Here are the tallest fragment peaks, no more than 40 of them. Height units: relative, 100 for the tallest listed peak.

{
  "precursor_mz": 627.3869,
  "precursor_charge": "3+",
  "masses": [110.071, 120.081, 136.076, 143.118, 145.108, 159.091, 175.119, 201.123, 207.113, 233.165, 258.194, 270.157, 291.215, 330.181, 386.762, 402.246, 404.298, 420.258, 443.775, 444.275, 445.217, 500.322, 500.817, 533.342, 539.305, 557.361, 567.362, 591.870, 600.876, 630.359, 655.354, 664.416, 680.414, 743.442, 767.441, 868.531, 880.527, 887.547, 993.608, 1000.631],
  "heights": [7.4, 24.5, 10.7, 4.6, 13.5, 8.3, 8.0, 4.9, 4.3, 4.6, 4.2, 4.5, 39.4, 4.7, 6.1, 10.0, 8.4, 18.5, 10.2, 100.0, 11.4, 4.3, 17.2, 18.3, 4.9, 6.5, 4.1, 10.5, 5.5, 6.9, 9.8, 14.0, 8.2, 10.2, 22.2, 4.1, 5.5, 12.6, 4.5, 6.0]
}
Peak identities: 291.215 (y1+ +K[iTRAQ4plex]), 420.258 (y2+ +E), 533.342 (y3+ +L), 680.414 (y4+ +F), 767.441 (y5+ +S), 880.527 (y6+ +L), 993.608 (y7+ +I), 258.194 (b1+ +[iTRAQ4plex]-I), 386.762 (b4++ +LK[iTRAQ4plex]E), 887.547 (b5+ +D), 444.275 (b5++), 1000.631 (b6+ +I), 500.817 (b6++), 557.361 (b7++ +L), 600.876 (b8++ +S), 402.246 (y2-H2O+), 591.870 (b8-H2O++), 201.123 (int(LS)), 630.359 (int(LK[iTRAQ4plex]ED)), 120.081 (imm. F), 145.108 (tag ion)
Best match: [iTRAQ4plex]-ILK[iTRAQ4plex]EDILSFLEK[iTRAQ4plex] (confidence 98%)
Modified residues: an iTRAQ 4-plex tag on the N-terminus, an iTRAQ 4-plex tag on K3 and an iTRAQ 4-plex tag on K12 | Chemical formula: C80[13C]9H150N17[15N]3O23 | Precursor error: -0.4 ppm | Matched intensity: 71% | Bond coverage: 9 of 11 | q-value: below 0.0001 | Protein match: Lipoamide acyltransferase component of branched-chain alpha-keto acid dehydrogenase complex, mitochondrial (Dbt, P53395) | Protein positions: 200-211 | Measured neutral mass: 1879.139 Da | Stretches of unproven order: L2-E4

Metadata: Species sampled: Mus musculus. Sample conditions: material: sperm; itraq mix: Cmtm4 knockout and wild type. Digestion of the proteins employed trypsin. MS used: Q Exactive.